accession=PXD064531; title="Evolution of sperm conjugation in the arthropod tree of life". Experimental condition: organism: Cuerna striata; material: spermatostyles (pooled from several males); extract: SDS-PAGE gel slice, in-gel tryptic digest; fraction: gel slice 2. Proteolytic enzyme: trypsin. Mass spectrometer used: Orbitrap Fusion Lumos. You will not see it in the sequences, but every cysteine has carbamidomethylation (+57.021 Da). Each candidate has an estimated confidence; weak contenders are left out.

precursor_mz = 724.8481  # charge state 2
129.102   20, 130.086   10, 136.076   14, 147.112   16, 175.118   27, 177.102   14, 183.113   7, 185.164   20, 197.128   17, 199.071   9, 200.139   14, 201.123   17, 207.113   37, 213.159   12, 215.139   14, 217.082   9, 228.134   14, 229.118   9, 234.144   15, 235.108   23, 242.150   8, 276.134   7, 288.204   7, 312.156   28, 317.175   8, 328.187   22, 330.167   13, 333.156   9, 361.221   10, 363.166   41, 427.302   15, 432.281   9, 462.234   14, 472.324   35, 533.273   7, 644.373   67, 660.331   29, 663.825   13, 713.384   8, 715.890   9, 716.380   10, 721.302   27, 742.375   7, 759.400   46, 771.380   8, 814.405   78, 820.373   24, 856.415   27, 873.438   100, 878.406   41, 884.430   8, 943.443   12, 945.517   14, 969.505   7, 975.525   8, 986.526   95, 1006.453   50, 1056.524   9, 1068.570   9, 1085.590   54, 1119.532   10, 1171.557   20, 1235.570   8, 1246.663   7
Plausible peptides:
1. DTLLWVSNEDEK: good
Chemical formula: C63H97N15O24 | Monoisotopic mass: 1447.6831 Da | Error: -1.0 ppm | Matched intensity: 16% | Bonds covered: 6 of 11 | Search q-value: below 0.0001 | From protein: Uncharacterized protein (g.12132, A0A1B6EU44) | Residues: 58-69 | Precursor neutral mass: 1447.682 Da | Residues the ladder does not order: D1-T2, S7-E11
Peak labels: 129.102 = y1-H2O+; 130.086 = y1-NH3+; 147.112 = y1+; 199.071 = b2-H2O+; 217.082 = b2+; 312.156 = b3-H2O+; 330.167 = b3+; 721.302 = y6+; 820.373 = y7+; 1006.453 = y8+; 1119.532 = y9+